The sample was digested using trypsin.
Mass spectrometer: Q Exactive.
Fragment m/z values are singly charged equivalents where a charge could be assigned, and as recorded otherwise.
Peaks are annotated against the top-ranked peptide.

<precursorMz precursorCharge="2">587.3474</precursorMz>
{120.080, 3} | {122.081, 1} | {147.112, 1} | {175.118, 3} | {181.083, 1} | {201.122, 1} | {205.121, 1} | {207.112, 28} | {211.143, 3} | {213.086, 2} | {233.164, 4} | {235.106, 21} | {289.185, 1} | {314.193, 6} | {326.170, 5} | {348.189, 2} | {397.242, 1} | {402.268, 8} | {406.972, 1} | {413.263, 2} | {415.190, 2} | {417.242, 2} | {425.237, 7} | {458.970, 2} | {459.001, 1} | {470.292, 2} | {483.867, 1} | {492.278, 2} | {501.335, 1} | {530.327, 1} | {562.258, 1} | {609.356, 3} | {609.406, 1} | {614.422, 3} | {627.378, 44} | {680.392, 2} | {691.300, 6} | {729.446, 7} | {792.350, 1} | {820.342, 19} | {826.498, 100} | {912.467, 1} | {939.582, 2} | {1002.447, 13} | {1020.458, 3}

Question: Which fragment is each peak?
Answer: y1 +K = 147.112, y3 +AA = 289.185, y4 +I = 402.268, y5 +V = 501.335, y6 +L = 614.422, y7 +D = 729.446, y8 +P = 826.498, y9 +I = 939.582, y9^2 = 470.292, b2 +SF = 235.106, b3 +I = 348.189, y2-NH3 = 201.122, a2 = 207.112, int. IP = 211.143, int. PD = 213.086, int. IPD = 326.170, int. PDLV = 425.237, int. PDLVIA = 609.356, F immonium = 120.080

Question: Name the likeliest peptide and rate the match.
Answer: SFIPDLVIAAK
Certainty: secure

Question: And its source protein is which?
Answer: Protein EXPORTIN 1B (XPO1B, F4IZR5), residues 139 to 149; the same sequence is also encoded elsewhere (other genes: 4).

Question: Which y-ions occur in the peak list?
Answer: y1, y3, y4, y5, y6, y7, y8 and y9.